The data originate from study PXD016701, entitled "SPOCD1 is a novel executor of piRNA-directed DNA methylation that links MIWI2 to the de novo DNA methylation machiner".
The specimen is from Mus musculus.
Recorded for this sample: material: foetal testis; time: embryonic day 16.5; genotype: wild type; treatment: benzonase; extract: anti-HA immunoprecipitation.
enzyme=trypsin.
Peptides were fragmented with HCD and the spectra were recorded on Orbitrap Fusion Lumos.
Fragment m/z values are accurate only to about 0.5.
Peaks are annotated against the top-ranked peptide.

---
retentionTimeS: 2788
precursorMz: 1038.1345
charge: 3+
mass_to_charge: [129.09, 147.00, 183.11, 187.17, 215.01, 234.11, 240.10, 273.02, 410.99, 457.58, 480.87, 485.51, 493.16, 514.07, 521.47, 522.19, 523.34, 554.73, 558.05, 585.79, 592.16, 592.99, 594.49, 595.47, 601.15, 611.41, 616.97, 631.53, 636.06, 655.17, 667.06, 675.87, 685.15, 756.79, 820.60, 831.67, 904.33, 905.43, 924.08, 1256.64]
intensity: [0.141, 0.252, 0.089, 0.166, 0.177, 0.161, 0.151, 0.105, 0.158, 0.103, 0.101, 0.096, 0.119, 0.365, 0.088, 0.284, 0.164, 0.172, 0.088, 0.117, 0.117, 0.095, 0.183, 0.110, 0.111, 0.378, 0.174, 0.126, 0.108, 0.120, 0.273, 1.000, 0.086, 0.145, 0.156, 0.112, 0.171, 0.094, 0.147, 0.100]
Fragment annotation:
ion	m/z
y1 +K	147.00
y2 +S	234.11
y5 +SGD	493.16
y6 +V	592.16
y19 3+	685.15
y24 2+	1256.64
b2 +TI	215.01
b5 +EKE	601.15
y1-H2O	129.09
y9-H2O	904.33
y9-H2O 13C	905.43
Putative peptide: TIEKESGDTVQEETSEPNSEKSDVSGDSK
Posterior probability: 0.90
Mods: none | Theoretical neutral mass: 3111.3851 Da | Mass error: -1.1 ppm | Explained intensity: 22% | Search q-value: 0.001 | Measured neutral mass: 3111.382 Da